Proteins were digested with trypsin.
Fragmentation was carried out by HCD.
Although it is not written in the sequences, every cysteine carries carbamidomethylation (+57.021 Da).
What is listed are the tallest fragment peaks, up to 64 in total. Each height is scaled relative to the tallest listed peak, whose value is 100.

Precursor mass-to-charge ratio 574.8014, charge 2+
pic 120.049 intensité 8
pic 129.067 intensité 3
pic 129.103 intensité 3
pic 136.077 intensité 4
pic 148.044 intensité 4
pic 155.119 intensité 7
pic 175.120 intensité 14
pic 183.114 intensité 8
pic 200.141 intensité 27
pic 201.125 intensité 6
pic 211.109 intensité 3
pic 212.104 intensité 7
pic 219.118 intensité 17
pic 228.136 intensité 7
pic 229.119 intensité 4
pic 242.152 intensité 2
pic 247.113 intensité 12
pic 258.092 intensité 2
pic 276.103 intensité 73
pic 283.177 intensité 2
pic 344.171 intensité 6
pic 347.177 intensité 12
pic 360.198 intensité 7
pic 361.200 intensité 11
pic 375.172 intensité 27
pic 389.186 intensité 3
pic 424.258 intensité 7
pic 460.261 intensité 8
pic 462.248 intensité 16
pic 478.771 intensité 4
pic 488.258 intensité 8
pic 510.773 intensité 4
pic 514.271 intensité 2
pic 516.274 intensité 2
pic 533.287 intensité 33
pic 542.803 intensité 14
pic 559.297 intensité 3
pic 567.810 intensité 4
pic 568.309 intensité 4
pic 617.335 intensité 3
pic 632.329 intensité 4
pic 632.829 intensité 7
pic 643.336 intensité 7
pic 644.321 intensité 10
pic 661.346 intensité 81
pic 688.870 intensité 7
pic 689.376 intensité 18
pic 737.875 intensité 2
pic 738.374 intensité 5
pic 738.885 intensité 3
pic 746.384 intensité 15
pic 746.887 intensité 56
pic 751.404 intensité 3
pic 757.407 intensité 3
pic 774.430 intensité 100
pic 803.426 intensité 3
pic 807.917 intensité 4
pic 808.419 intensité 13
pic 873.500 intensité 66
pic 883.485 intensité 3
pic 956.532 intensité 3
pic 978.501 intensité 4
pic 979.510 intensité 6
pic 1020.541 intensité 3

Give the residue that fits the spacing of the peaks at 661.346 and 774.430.
The gap is 113.084, which matches leucine or isoleucine (L/I), residue mass 113.084.

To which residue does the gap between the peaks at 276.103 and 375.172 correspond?
Between the peaks lies a gap of 99.069, matching valine (V), for which the residue mass is 99.068.

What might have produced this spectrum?
GAM(ox)VIQATWR
Probability correct: 0.99
Close rivals: nothing close

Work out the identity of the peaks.
129.067,b2+
175.120,y1+
212.104,b3-CH4SO+
219.118,int. M(ox)V-CO
242.152,int. IQ
247.113,int. M(ox)V
258.092,b3-H2O+
276.103,b3+
344.171,y2-NH3+
347.177,a4+
360.198,int. M(ox)VI
361.200,y2+
375.172,b4+
424.258,b5-CH4SO+
460.261,a5+
462.248,y3+
478.771,y8-CH4SO++
488.258,b5+
510.773,y8++
533.287,y4+
542.803,precursor-CH4SO++
643.336,y5-H2O+
644.321,y5-NH3+
661.346,y5+
757.407,y6-NH3+
774.430,y6+
873.500,y7+
956.532,y8-CH4SO+
1020.541,y8+

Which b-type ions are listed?
b2, b3, b4 and b5.

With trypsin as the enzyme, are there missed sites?
No, none.

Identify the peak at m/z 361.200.
For m/z 361.200, the assignment is y2+: the last 2 residues (WR), charge 1+.

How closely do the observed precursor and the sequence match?
m/z calculated: 574.7977. Resulting error: +6.5 ppm.